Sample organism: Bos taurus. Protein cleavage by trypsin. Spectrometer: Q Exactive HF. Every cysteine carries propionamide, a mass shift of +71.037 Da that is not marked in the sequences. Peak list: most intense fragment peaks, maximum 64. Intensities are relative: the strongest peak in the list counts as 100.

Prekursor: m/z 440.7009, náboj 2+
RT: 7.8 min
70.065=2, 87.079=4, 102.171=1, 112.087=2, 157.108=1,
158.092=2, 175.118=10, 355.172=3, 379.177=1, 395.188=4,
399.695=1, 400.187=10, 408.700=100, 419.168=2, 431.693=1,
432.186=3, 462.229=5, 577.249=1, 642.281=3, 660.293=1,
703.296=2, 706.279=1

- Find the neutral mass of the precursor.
  879.387 Da, the result of (m/z minus 1.00728) times 2.

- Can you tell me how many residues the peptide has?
  The peptide has 7 residues.

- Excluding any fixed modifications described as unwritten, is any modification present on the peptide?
  Yes. Reportable: oxidation on M2.

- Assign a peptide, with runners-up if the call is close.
  RM[+15.9949]DASER
How sure: secure

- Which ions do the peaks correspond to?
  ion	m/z
y1	175.118
y4	462.229
b3	419.168
b6	706.279
y1-18	157.108
y1-17	158.092
y6-64	660.293
b3-64	355.172
b6-64	642.281
prec-64^2	408.700
prec-18^2	431.693
prec-17^2	432.186
imm(R-17)	112.087